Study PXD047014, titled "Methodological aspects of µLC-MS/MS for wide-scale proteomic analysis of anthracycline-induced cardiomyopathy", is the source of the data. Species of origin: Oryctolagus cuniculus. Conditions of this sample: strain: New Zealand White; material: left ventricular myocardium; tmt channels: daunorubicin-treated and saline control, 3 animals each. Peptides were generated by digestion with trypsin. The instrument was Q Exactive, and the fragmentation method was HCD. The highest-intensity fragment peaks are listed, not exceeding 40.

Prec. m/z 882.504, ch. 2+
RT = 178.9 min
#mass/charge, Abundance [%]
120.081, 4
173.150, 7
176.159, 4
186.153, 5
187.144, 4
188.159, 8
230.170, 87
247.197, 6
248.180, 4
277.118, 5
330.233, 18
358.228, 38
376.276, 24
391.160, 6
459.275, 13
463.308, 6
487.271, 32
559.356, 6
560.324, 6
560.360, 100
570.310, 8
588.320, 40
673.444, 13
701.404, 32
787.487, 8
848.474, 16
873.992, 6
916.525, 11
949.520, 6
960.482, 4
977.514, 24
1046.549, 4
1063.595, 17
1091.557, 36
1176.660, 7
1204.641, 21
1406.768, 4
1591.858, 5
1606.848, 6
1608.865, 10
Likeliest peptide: (tmt)-QETIFENLPSK(tmt)
Certainty: 0.99
Close rivals: none close
PTMs: a TMT 6/10/11-plex tag on the N-terminus and a TMT 6/10/11-plex tag on K11 | Molecular formula: C74[13C]8H132N16[15N]2O24 | Monoisotopic mass: 1762.9871 Da | Bonds covered: 10 of 10 | Neutral mass: 1762.993 Da | Order not shown by the fragments: none
What each peak is:
* 120.08 = imm. F
* 230.17 = whole tag
* 277.12 = int(FE)
* 330.23 = a1
* 358.23 = b1
* 376.28 = y1
* 391.16 = int(FEN)
* 459.28 = a2
* 463.31 = y2
* 487.27 = b2
* 560.32 = a3
* 560.36 = y3
* 570.31 = b3-H2O
* 588.32 = b3
* 673.44 = y4
* 701.40 = b4
* 787.49 = y5
* 848.47 = b5
* 873.99 = precursor-NH3++
* 916.53 = y6
* 949.52 = a6
* 960.48 = b6-NH3
* 977.51 = b6
* 1063.60 = y7
* 1091.56 = b7
* 1204.64 = b8
* 1406.77 = y10